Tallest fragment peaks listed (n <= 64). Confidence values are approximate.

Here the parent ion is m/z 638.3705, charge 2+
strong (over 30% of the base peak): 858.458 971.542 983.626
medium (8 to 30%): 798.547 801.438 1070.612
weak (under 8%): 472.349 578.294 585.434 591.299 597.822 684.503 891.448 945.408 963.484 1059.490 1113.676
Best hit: YEGQNVLLIVK (very strong, 99%)
Elemental formula: C59H98N14O17 | Calculated monoisotopic mass: 1274.7234 Da | Mass error: +2.4 ppm | Intensity explained: 39% | Bond coverage: 5 of 10 | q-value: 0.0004 | Source protein: PTS system, xyloside-specific IIB component (xynB, Q184Q6) | Residues: 77-87 | Precursor neutral mass: 1274.726 Da
Ion assignments: 983.626 y9; 798.547 y7; 585.434 y5; 684.503 y6; 472.349 y4

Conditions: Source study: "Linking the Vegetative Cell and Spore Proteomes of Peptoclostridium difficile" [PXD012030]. The biological material was derived from Clostridioides difficile 630. Digestion of the proteins employed trypsin.